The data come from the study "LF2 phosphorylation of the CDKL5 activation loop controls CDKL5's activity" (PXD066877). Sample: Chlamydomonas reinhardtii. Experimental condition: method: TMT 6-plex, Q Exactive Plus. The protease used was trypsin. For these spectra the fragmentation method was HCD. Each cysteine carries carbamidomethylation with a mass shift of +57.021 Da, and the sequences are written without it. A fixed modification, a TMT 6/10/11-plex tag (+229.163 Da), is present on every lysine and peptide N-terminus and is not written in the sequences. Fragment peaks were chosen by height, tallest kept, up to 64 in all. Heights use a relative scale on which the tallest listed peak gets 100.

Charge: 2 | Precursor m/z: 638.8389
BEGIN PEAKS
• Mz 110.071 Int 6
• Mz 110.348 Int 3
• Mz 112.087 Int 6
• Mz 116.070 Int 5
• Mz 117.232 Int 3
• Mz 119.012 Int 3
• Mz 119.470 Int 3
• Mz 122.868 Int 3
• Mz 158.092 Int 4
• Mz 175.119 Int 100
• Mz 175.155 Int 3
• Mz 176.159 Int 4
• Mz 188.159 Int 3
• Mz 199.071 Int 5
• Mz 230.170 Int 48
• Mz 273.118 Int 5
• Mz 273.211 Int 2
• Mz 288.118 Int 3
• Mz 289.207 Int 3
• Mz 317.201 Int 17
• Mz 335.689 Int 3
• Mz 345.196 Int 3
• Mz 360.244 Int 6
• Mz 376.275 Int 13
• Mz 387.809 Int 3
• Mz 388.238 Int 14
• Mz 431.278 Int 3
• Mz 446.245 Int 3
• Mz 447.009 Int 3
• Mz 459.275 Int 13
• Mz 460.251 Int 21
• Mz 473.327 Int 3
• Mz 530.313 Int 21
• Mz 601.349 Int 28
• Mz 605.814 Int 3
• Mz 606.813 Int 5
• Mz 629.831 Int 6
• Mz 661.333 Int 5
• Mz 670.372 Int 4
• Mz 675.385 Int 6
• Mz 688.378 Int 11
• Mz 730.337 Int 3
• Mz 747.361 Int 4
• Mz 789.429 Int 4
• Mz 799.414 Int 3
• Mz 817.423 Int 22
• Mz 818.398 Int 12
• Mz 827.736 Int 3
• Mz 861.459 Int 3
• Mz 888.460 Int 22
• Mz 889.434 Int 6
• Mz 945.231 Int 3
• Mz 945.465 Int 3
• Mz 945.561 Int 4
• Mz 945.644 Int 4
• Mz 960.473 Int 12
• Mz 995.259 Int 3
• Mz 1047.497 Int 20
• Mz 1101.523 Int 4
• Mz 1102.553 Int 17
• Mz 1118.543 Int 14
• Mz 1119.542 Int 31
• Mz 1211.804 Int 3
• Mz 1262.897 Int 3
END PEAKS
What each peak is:
  175.119 y1
  230.170 intact tag
  601.349 b5
  817.423 b7
  888.460 b8
  530.313 b4
  460.251 y4
  1102.553 b10
  317.201 b1
  388.238 b2
  459.275 b3
  960.473 y10
  818.398 y8
  688.378 b6
  112.087 imm R-NH3
  889.434 y9
  360.244 a2
  629.831 p-H2O^2
  273.118 y2-NH3
  789.429 a7
  670.372 b6-H2O
  158.092 y1-NH3
  747.361 y7
  799.414 b7-H2O
  289.207 a1
  730.337 y7-NH3
  288.118 internal ASE
  431.278 a3
Leading candidate: SAAAASEAVDR
Certainty: 99%
PTMs: only the fixed ones; Mass error: +0.8 ppm; Share of listed intensity explained: 69%; Species: Chlamydomonas reinhardtii; Precursor neutral mass: 1275.663 Da; Specificity: one end was not made by the enzyme; Order taken from the database: V9-D10